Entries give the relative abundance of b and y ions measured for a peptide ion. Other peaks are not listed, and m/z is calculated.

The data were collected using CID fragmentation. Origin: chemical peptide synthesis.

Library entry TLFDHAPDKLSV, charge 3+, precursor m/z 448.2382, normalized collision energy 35
205.118 6 y2
215.139 100 b2
281.166 1 y5(2+)
307.650 4 b5(2+)
318.202 2 y3
329.692 22 y6(2+)
343.169 17 b6(2+)
362.207 4 b3
365.211 6 y7(2+)
391.695 2 b7(2+)
433.740 36 y8(2+)
446.297 1 y4
449.209 1 b8(2+)
477.234 1 b4
491.254 26 y9(2+)
513.256 2 b9(2+)
561.324 2 y5
569.798 3 b10(2+)
613.314 7 b11(2+)
614.293 10 b5
621.330 29 y11(2+)
658.377 25 y6
685.330 4 b6
729.414 3 y7
782.383 1 b7
866.473 1 y8
897.410 1 b8
981.500 1 y9
1025.505 1 b9

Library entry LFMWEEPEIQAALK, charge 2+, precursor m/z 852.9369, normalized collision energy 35
260.197 1 y2
261.160 5 b2
331.234 2 y3
392.200 6 b3
402.271 5 y4
435.258 1 y8(2+)
499.779 1 y9(2+)
530.330 6 y5
564.301 1 y10(2+)
578.280 9 b4
643.414 4 y6
657.340 9 y11(2+)
707.322 15 b5
722.861 32 y12(2+)
772.456 2 y7
796.395 3 y13(2+)
836.365 33 b6
869.509 100 y8
933.417 1 b7
998.552 62 y9
1062.460 2 b8
1127.594 52 y10
1175.544 5 b9
1303.603 3 b10
1313.674 24 y11
1374.640 3 b11
1444.714 5 y12
1445.677 7 b12
1558.761 5 b13
1591.782 1 y13

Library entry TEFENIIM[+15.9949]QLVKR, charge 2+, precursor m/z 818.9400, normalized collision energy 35
231.098 3 b2
303.214 17 y2
378.166 8 b3
395.734 1 y6(2+)
402.282 22 y3
452.276 3 y7(2+)
507.209 8 b4
508.818 3 y8(2+)
515.366 19 y4
565.839 26 y9(2+)
621.251 16 b5
630.361 13 y10(2+)
643.425 36 y5
703.895 66 y11(2+)
734.336 34 b6
768.416 9 y12(2+)
790.460 65 y6
847.420 9 b7
903.544 100 y7
994.455 4 b8
1016.628 27 y8
1122.514 7 b9
1130.671 40 y9
1235.598 11 b10
1259.714 12 y10
1334.666 10 b11
1406.782 8 y11
1462.761 2 b12
1535.825 1 y12

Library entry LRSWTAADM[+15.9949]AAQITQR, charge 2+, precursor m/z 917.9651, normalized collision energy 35
270.192 2 b2
303.178 1 y2
357.224 2 b3
404.225 4 y3
451.230 1 b8(2+)
517.309 4 y4
525.256 1 y9(2+)
543.304 1 b4
560.266 1 b10(2+)
595.785 1 b11(2+)
596.293 1 y11(2+)
644.352 1 b5
645.368 5 y5
646.817 1 y12(2+)
659.814 1 b12(2+)
715.389 3 b6
716.356 5 b13(2+)
716.405 5 y6
739.856 1 y13(2+)
766.880 1 b14(2+)
783.372 1 y14(2+)
786.426 7 b7
787.442 8 y7
830.909 1 b15(2+)
861.423 1 y15(2+)
901.453 100 b8
934.477 45 y8
1048.488 2 b9
1049.504 5 y9
1119.525 2 b10
1120.542 4 y10
1190.562 3 b11
1191.579 5 y11
1292.626 3 y12
1318.621 3 b12
1431.705 5 b13
1478.706 2 y13
1532.753 1 b14
1565.738 5 y14
1660.811 4 b15

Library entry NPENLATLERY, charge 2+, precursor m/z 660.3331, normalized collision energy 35
182.081 1 y1
212.103 5 b2
338.182 22 y2
341.146 13 b3
341.182 13 y5(2+)
433.243 1 y7(2+)
455.188 12 b4
467.225 35 y3
490.264 1 y8(2+)
554.785 7 y9(2+)
568.273 36 b5
569.796 100 b10(2+)
580.309 35 y4
603.312 78 y10(2+)
639.310 27 b6
681.357 65 y5
740.357 7 b7
752.394 84 y6
853.441 8 b8
865.478 24 y7
979.521 44 y8
982.484 10 b9
1108.563 8 y9
1138.585 2 b10
1205.616 1 y10

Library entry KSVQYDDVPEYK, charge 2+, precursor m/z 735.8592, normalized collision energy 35
216.134 1 b2
310.176 46 y2
315.203 2 b3
361.179 1 b6(2+)
433.201 1 y7(2+)
439.219 5 y3
443.261 2 b4
468.227 1 b8(2+)
536.271 68 y4
578.761 3 y9(2+)
581.275 3 b10(2+)
606.325 5 b5
628.296 1 y10(2+)
635.340 95 y5
662.806 5 b11(2+)
671.812 6 y11(2+)
721.352 26 b6
750.367 15 y6
836.378 100 b7
865.394 11 y7
935.447 68 b8
1028.457 21 y8
1032.500 4 b9
1156.516 8 y9
1161.542 76 b10
1255.584 6 y10
1324.606 20 b11
1342.616 23 y11

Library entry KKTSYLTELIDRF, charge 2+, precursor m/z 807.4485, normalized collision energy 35
257.197 7 b2
322.187 23 y2
358.245 3 b3
361.216 1 b6(2+)
396.716 1 y6(2+)
437.214 9 y3
445.277 2 b4
447.240 1 y7(2+)
476.261 2 b8(2+)
550.298 15 y4
585.314 2 y9(2+)
589.345 2 b10(2+)
608.340 12 b5
628.830 1 y10(2+)
646.858 7 b11(2+)
663.382 22 y5
679.354 3 y11(2+)
721.424 24 b6
724.909 61 b12(2+)
743.401 100 y12(2+)
792.425 14 y6
822.472 5 b7
893.473 44 y7
951.515 17 b8
1006.557 39 y8
1064.599 9 b9
1169.620 19 y9
1177.683 11 b10
1256.652 37 y10
1292.710 22 b11
1357.700 66 y11
1448.811 1 b12
1485.795 7 y12

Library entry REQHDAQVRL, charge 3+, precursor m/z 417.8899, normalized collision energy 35
132.102 1 y1
194.139 1 y3(2+)
258.169 1 y4(2+)
276.138 23 b4(2+)
286.151 17 b2
288.203 3 y2
293.687 1 y5(2+)
333.651 100 b5(2+)
351.201 1 y6(2+)
369.170 27 b6(2+)
387.271 16 y3
414.210 1 b3
433.199 9 b7(2+)
482.733 2 b8(2+)
483.759 3 y8(2+)
515.330 29 y4
548.281 1 y9(2+)
551.268 9 b4
586.367 39 y5
666.295 2 b5
701.394 25 y6
737.333 2 b6
838.453 1 y7
865.391 1 b7
966.512 1 y8

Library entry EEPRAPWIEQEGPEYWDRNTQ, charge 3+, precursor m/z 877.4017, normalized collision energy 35
248.124 1 y2
259.092 1 b2
356.145 1 b3
362.167 2 y3
410.191 1 y6(2+)
433.711 1 b7(2+)
490.253 3 b8(2+)
491.723 2 y7(2+)
512.246 3 b4
518.268 14 y4
554.775 7 b9(2+)
556.244 1 y8(2+)
583.283 15 b5
604.770 30 y9(2+)
618.804 14 b10(2+)
633.281 72 y10(2+)
633.295 72 y5
680.336 4 b6
683.325 39 b11(2+)
697.802 11 y11(2+)
711.836 30 b12(2+)
760.362 3 b13(2+)
761.831 19 y12(2+)
819.374 49 y6
824.884 31 b14(2+)
826.353 18 y13(2+)
906.415 45 b15(2+)
975.935 2 y15(2+)
979.500 28 b8
982.438 31 y7
999.455 42 b16(2+)
1024.461 20 y16(2+)
1056.969 27 b17(2+)
1059.979 8 y17(2+)
1108.542 21 b9
1111.480 4 y8
1135.019 35 b18(2+)
1186.556 41 y19(2+)
1192.041 31 b19(2+)
1208.533 30 y9
1236.601 9 b10
1242.564 100 b20(2+)
1251.078 3 y20(2+)
1265.555 38 y10
1365.643 22 b11
1394.597 9 y11
1422.665 18 b12
1519.718 1 b13
1522.656 3 y12
1648.760 1 b14
1651.698 2 y13
1764.782 1 y14
1811.823 1 b15
1950.862 1 y15